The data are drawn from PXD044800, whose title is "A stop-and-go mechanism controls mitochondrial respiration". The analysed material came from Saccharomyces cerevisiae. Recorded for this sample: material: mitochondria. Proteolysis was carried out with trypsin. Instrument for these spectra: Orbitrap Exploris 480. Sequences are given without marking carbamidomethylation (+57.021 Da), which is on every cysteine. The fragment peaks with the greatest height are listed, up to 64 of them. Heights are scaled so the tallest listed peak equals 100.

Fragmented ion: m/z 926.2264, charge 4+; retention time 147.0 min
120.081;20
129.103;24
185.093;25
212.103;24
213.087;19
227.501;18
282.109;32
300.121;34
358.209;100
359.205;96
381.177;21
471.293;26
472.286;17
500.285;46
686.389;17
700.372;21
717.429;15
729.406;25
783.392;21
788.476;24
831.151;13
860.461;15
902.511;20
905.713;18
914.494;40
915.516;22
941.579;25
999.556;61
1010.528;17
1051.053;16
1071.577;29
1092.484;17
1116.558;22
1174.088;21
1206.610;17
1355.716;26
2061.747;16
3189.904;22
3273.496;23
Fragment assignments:
y4	358.209
y5	471.293
y7	717.429
y8	788.476
y9	902.511
y10	999.556
y10²⁺	500.285
y14	1355.716
y22³⁺	783.392
b2	213.087
b3	300.121
b20²⁺	1116.558
b21²⁺	1174.088
y1-H2O	129.103
b3-H2O	282.109
b4-H2O	381.177
b19-NH3²⁺	1051.053
a2	185.093
int PN	212.103
immonium F	120.081
Peptide: DPSVDNSLLDGIKWEIHVVNDPTASPNAFVLPGGK (0.90)
Modifications: none
Calculated monoisotopic mass: 3700.8737 Da
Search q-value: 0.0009
Protein match: Mitochondrial metalloendopeptidase OMA1 (OMA1, P36163)
Protein's organism: Saccharomyces cerevisiae
Residues the ladder does not order: D1-P2, V4-K13, W14-N20, P22-S25, F29-V30, P32-K35